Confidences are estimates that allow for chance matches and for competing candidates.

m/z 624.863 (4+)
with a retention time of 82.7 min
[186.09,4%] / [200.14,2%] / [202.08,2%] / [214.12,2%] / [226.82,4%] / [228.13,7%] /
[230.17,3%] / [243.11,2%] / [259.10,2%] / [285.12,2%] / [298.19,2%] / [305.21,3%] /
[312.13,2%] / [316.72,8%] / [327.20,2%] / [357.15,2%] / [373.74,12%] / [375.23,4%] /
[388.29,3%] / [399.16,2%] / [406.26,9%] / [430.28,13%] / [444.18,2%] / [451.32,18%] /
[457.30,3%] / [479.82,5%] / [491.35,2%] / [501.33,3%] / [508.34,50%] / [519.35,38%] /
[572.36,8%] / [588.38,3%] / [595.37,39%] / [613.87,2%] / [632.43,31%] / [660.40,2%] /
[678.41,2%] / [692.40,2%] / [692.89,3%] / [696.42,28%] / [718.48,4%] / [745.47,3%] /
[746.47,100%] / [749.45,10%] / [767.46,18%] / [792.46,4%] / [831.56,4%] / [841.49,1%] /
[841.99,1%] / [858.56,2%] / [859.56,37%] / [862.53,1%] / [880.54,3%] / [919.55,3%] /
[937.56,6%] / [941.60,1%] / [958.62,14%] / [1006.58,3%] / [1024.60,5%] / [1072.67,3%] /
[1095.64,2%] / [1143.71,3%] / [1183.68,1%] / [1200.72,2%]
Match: [+304.2071]-TILNLVNAGNSASGLATSGK[+304.2071]
How sure: 99%
PTMs: a TMTpro tag on the N-terminus and a TMTpro tag on K20
Intensity explained: 84%
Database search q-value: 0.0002
Neutral mass: 2495.423 Da
Ions assigned:
[186.09,4%] internal NA / [200.14,2%] internal LN-CO / [202.08,2%] internal NS / [214.12,2%] internal VN / [226.82,4%] unknown / [228.13,7%] internal LN /
[230.17,3%] unknown / [243.11,2%] internal NAG / [259.10,2%] internal GNS / [285.12,2%] unknown / [298.19,2%] y3++ / [305.21,3%] cleaved tag /
[312.13,2%] unknown / [316.72,8%] unknown / [327.20,2%] internal NLV / [357.15,2%] internal NAGN / [373.74,12%] unknown / [375.23,4%] y5-H2O++ /
[388.29,3%] unknown / [399.16,2%] unknown / [406.26,9%] b1 / [430.28,13%] unknown / [444.18,2%] unknown / [451.32,18%] y1 /
[457.30,3%] unknown / [479.82,5%] unknown / [491.35,2%] a2 / [501.33,3%] b2-H2O / [508.34,50%] y2 / [519.35,38%] b2 /
[572.36,8%] unknown / [588.38,3%] unknown / [595.37,39%] y3 / [613.87,2%] unknown / [632.43,31%] b3 / [660.40,2%] unknown /
[678.41,2%] y4-H2O / [692.40,2%] unknown / [692.89,3%] unknown / [696.42,28%] y4 / [718.48,4%] a4 / [745.47,3%] unknown /
[746.47,100%] b4 / [749.45,10%] y5-H2O / [767.46,18%] y5 / [792.46,4%] unknown / [831.56,4%] a5 / [841.49,1%] unknown /
[841.99,1%] unknown / [858.56,2%] unknown / [859.56,37%] b5 / [862.53,1%] y6-H2O / [880.54,3%] y6 / [919.55,3%] y7-H2O /
[937.56,6%] y7 / [941.60,1%] b6-NH3 / [958.62,14%] b6 / [1006.58,3%] y8-H2O / [1024.60,5%] y8 / [1072.67,3%] b7 /
[1095.64,2%] y9 / [1143.71,3%] b8 / [1183.68,1%] unknown / [1200.72,2%] b9

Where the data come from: Proteolysis: trypsin. The mass spectrometer used for acquisition was Orbitrap Fusion Lumos.